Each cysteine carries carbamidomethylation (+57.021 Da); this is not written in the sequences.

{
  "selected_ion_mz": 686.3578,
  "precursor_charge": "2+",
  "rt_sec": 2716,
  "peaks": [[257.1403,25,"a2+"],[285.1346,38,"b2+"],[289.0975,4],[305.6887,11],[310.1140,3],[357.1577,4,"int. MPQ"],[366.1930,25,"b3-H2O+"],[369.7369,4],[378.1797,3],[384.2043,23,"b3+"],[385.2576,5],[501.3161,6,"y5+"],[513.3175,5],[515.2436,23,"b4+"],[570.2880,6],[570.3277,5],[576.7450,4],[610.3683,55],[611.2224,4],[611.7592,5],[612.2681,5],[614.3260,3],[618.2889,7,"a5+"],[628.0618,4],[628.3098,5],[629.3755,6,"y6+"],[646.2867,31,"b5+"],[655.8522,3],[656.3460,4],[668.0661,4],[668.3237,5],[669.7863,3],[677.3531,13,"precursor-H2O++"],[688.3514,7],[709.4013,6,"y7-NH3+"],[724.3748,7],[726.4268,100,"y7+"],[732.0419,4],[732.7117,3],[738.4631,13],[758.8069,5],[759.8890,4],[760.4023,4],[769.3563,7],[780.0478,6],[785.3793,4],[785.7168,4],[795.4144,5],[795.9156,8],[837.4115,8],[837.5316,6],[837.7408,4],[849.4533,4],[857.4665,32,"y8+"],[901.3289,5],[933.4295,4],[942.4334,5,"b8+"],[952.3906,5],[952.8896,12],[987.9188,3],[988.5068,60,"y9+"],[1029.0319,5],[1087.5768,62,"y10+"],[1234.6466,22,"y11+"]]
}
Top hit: HFVMMPQAIAAR - confident, 99%
Formula: C61H98N18O14S2
Calculated mass: 1370.6951 Da
Share of listed intensity explained: 63%
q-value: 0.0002
Protein match: Calponin-homology (CH) domain-containing protein (XAT740_LOCUS38595, A0A815RTB6)
Measured neutral mass: 1370.701 Da

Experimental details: organism=Adineta vaga. Sample details: material: whole animal soluble protein extract. Proteins were proteolysed with trypsin. Spectrometer: timsTOF Pro.